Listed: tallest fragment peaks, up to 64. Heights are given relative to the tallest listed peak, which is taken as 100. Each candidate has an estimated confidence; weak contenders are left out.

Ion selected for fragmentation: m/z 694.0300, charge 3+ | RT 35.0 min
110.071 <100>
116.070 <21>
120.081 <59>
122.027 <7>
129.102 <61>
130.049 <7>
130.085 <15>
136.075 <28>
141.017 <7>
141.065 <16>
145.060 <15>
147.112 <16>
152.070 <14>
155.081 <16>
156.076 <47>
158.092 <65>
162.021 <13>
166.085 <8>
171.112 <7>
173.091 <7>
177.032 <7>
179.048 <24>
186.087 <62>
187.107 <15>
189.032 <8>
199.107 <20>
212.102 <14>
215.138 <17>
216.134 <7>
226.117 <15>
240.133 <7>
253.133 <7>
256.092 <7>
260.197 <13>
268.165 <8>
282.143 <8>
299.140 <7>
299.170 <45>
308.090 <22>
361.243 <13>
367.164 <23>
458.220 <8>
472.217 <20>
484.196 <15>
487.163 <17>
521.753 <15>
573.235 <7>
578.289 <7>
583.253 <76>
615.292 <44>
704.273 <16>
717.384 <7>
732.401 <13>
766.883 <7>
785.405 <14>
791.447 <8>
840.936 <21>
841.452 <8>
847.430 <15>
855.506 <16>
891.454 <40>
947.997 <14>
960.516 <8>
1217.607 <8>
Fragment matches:
- y1 +K, 147.112
- y2 +L, 260.197
- y3 +T, 361.243
- y6 +SFH, 732.401
- y7 +D, 847.430
- y8 +L, 960.516
- y10 +EQ, 1217.607
- y14 2+, 840.936
- y15 2+ +T, 891.454
- y16 2+ +I, 947.997
- b2 +NA, 186.087
- b3 +I, 299.170
- y1-H2O, 129.102
- y1-NH3, 130.085
- b3-NH3, 282.143
- a2, 158.092
- int IT, 215.138
- int SK, 216.134
- immonium H, 110.071
- immonium F, 120.081
Plausible peptides:
#1 NAITTFSKEQLDSFHTLK	0.99
Theoretical neutral mass: 2079.0637 Da
Precursor error: +2.2 ppm
Matched intensity: 47%
Cleavages seen: 10 of 17
From protein: Toll-like receptor 2 (TLR2, O60603)

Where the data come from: The sample comes from Homo sapiens. Sample details: material: urine; clinical group: healthy; extract: endogenous peptide fraction (ultrafiltrate); fraction: fraction 7-9; method: LC-MS/MS, Q Exactive. Tandem mass spectra were obtained by HCD.